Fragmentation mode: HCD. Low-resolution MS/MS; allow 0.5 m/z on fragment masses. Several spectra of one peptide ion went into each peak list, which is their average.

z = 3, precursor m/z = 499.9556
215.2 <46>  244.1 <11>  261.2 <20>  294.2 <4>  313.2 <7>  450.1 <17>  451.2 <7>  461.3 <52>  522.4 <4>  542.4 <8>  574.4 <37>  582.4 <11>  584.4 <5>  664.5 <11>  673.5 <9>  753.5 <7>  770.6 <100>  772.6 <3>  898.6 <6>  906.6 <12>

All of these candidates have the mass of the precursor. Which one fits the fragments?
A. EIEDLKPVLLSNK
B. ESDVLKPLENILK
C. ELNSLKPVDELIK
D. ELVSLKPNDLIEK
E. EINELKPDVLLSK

Answer: A
Compare the matched b and y ions: 7 for A, 1 for B, 0 for C, 1 for D and 1 for E.

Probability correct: 99%
What each peak is: y2 (261.2), y4 (461.3), y5 (574.4), y6 (673.5), y7 (770.6), y8 (898.6), y8++ (450.1), y7-NH3 (753.5), b5-H2O (582.4), b8-H2O (906.6), a2 (215.2), y2-NH3 or b4++ (244.1)